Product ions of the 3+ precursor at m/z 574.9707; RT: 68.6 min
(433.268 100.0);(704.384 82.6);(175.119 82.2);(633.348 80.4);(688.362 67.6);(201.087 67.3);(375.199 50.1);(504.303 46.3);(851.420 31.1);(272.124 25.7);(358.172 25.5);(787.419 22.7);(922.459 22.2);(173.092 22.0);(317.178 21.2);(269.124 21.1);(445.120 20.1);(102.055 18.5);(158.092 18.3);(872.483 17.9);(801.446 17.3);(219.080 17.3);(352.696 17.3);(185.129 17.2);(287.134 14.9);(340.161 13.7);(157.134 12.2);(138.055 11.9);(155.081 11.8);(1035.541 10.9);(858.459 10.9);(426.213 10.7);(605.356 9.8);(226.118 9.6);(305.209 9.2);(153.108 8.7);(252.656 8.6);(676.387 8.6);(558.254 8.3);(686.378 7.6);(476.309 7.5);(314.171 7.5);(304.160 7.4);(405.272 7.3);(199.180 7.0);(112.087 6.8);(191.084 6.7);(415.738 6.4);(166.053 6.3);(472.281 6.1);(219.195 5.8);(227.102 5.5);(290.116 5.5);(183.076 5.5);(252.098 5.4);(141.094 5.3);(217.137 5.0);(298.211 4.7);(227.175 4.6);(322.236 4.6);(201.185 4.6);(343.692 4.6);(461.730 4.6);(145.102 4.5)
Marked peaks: 102.06 -> E immonium, 112.09 -> R-NH3 immonium, 157.13 -> internal AL-CO, 158.09 -> y1-NH3, 173.09 -> internal AE-CO, 175.12 -> y1, 183.08 -> internal AE-H2O, 185.13 -> internal AL, 191.08 -> internal AM[Oxidation]-CO, 199.18 -> internal LL-CO, 201.09 -> internal AE, 219.08 -> internal AM[Oxidation], 227.18 -> internal LL, 272.12 -> internal AEA, 287.13 -> y2-NH3, 290.12 -> internal AM[Oxidation]A, 298.21 -> internal ALL, 304.16 -> y2, 305.21 -> cleaved tag, 314.17 -> internal LAE, 358.17 -> y3-NH3, 375.20 -> y3, 405.27 -> a1, 433.27 -> b1, 476.31 -> a2, 504.30 -> b2, 558.25 -> y5-NH3, 605.36 -> a3, 633.35 -> b3, 676.39 -> a4, 686.38 -> b4-H2O, 688.36 -> y6, 704.38 -> b4, 787.42 -> b5-CH4SO, 801.45 -> y7, 851.42 -> b5, 858.46 -> b6-CH4SO, 872.48 -> y8, 922.46 -> b6, 1035.54 -> b7
First choice: [iTRAQ8plex]-QAEAM[Oxidation]ALLAEAER
Confidence: near certain
Calculated mass: 1721.8925 Da | Precursor mass error: -1.3 ppm | Explained intensity: 82% | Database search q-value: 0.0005

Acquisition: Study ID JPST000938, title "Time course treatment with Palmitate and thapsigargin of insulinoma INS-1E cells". Species: Rattus rattus. Enzymatic digestion was performed using trypsin. The mass spectrometer used was LTQ Orbitrap Velos, with HCD as the fragmentation method.